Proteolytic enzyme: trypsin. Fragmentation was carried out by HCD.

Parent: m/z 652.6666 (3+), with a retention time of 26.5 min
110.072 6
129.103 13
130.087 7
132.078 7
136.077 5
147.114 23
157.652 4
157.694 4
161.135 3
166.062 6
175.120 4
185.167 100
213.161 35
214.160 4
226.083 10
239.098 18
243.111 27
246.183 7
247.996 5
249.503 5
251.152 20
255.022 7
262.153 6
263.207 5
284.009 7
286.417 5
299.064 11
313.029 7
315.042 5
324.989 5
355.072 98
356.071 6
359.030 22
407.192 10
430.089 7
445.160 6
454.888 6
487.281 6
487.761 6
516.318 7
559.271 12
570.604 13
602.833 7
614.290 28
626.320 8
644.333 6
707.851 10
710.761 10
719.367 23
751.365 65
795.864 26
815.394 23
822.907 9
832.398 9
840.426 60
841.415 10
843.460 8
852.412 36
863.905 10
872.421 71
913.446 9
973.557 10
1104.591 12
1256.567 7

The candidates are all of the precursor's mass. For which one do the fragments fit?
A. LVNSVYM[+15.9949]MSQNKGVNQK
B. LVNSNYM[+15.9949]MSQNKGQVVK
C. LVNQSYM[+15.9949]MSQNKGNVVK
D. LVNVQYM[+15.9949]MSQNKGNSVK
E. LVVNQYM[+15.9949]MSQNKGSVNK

Answer: C
Counting the matched b and y ions gives 5 for A, 5 for B, 12 for C, 5 for D and 3 for E.

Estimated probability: 0.95
Annotated peaks:
m/z 129.10: y1-H2O
m/z 130.09: y1-NH3
m/z 136.08: imm. Y
m/z 147.11: y1
m/z 185.17: a2
m/z 213.16: b2
m/z 246.18: y2
m/z 487.28: y9(2+)
m/z 516.32: y5
m/z 626.32: y11(2+)
m/z 707.85: y12(2+)
m/z 719.37: y13-CH4SO(2+)
m/z 751.37: y13(2+)
m/z 815.39: y14(2+)
m/z 863.91: y15-NH3(2+)
m/z 872.42: y15(2+)
m/z 913.45: y16-NH3(2+)
m/z 973.56: y9
m/z 1104.59: y10